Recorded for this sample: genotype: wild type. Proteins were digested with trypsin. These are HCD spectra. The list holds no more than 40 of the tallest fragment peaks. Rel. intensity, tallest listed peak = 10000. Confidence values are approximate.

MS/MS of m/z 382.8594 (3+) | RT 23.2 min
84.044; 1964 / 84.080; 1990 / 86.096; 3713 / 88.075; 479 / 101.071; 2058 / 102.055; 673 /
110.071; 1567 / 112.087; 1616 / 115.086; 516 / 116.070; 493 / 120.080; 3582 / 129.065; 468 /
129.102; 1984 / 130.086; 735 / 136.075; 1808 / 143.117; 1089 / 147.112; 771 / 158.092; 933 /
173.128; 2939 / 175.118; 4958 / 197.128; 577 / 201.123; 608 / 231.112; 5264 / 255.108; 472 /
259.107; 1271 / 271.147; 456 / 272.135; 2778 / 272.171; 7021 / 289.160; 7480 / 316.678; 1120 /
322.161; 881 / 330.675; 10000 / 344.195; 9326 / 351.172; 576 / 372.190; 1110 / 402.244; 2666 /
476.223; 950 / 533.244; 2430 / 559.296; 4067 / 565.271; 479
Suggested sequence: (cam)-RFDGVQDPR
Confidence: 0.50
Other possibilities: something else (confidence 0.50)
Interpreted peaks: y1 = 175.118, y2 = 272.171, b3 = 476.223, b4 = 533.244, y1-NH3 = 158.092, imm(Q-NH3) = 84.044, imm(Q) = 101.071, imm(R-NH3) = 112.087, imm(F) = 120.080